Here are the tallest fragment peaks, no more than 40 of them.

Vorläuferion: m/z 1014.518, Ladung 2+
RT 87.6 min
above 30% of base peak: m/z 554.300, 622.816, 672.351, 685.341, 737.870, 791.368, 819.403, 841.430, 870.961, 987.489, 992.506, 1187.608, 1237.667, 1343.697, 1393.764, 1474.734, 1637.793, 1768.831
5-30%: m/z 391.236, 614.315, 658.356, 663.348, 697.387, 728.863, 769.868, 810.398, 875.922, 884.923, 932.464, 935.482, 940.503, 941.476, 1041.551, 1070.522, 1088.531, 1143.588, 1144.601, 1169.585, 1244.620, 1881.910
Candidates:
1. TGEAFERPVTVGVMYMLK (99%)
Modifications: none; Calculated monoisotopic mass: 2027.0220 Da; Share of listed intensity explained: 91%; Cleavages seen: 13 of 17; Observed mass: 2027.021 Da
Assigned peaks: [(870.961, "y15++"), (672.351, "b13++"), (1343.697, "b13+"), (1474.734, "b14+"), (1187.608, "b11+"), (819.403, "b15++"), (737.870, "b14++"), (841.430, "y7+"), (685.341, "y5+"), (791.368, "b7+"), (1237.667, "y11+"), (987.489, "b9+"), (1768.831, "b16+"), (622.816, "b12++"), (1637.793, "b15+"), (554.300, "y4+"), (1393.764, "y12+"), (810.398, "b15-H2O++"), (884.923, "b16++"), (1881.910, "b17+"), (1088.531, "b10+"), (697.387, "y12++"), (1041.551, "y9+"), (1244.620, "b12+"), (391.236, "y3+"), (663.348, "b13-H2O++"), (940.503, "y8+"), (728.863, "b14-H2O++"), (875.922, "b16-H2O++"), (935.482, "y16++"), (1169.585, "b11-H2O+"), (932.464, "b17-H2O++"), (1070.522, "b10-H2O+")]

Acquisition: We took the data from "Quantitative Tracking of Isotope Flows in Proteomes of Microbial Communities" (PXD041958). Experimental condition: organism: acid mine drainage microbial community; material: biofilm; time: time point 0; setting: laboratory bioreactor, 40 °C, aerobic. The peptides result from digestion with trypsin. Which instrument and fragmentation? LTQ Orbitrap Velos and CID.